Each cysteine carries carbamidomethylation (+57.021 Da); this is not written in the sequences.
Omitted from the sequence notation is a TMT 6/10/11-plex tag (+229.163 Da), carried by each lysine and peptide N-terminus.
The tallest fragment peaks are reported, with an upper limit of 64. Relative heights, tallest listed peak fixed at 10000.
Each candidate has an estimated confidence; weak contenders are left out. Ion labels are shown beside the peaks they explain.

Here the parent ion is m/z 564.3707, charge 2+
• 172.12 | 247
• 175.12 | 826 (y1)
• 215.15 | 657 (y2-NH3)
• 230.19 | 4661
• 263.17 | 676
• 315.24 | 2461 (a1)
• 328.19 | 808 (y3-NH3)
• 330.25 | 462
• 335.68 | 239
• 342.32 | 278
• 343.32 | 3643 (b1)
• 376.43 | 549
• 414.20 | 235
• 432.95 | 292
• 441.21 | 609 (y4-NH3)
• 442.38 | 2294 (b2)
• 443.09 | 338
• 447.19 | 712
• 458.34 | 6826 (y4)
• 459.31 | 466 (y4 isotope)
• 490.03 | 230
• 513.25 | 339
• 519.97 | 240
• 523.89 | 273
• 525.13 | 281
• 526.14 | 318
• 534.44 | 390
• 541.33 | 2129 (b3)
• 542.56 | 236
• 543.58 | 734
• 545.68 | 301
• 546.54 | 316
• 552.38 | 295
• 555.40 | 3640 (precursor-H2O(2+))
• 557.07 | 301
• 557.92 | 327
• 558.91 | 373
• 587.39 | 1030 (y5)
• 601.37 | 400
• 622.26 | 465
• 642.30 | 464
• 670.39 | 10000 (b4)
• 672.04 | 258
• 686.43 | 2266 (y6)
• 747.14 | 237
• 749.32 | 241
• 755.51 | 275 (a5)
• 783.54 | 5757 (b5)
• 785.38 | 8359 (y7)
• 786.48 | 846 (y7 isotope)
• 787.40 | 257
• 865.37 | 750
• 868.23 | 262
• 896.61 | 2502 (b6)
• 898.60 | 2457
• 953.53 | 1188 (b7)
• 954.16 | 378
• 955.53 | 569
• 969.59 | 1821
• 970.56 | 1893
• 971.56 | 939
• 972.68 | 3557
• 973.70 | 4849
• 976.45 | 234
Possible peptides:
  IVVELLGR - 0.99
PTMs: only the fixed ones
Calculated mass: 1126.7277 Da
Matched intensity: 63%
Backbone bonds with an ion: 7 of 7
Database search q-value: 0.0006
Precursor neutral mass: 1126.727 Da
Order taken from the database: none

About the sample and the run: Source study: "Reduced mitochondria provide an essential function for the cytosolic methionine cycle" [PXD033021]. Material from Paratrimastix pyriformis was analysed. Sample details: material: cells; tmt channels: differential centrifugation subcellular fractions (LOPIT). The peptides result from digestion with trypsin. The mass spectrometer used was Orbitrap Fusion, with CID as the fragmentation method. MS2 resolution: low (0.5 m/z tolerance).